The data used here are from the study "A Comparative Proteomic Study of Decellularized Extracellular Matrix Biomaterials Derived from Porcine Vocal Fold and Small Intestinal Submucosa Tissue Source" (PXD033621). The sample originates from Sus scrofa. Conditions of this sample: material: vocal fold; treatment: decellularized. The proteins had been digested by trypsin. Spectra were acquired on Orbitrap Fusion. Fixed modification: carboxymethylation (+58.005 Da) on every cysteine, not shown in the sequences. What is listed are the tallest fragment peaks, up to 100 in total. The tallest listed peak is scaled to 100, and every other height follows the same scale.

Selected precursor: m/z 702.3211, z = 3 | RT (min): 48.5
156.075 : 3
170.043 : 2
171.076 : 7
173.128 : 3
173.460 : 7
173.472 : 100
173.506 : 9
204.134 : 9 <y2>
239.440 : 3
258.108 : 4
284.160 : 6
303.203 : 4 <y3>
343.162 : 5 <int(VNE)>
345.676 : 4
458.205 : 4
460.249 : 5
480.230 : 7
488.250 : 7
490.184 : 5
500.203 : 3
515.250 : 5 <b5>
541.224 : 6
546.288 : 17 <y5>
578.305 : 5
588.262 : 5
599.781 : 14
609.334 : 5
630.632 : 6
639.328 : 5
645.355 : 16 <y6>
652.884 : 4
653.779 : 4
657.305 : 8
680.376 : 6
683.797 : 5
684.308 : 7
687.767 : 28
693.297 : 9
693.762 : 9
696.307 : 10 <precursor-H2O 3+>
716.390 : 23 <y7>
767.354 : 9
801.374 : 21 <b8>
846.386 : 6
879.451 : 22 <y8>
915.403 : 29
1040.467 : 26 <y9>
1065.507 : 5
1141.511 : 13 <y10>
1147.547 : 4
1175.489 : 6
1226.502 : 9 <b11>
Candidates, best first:
#1 VDKGDTGQYTCYAVNEVGK (prob. 0.99)
Modifications: only the fixed ones
Elemental formula: C89H137N23O34S
Calculated monoisotopic mass: 2103.9419 Da
Error: -0.2 ppm
Share of listed intensity explained: 33%
Bonds covered: 10 of 18
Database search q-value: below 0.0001
Neutral mass: 2103.941 Da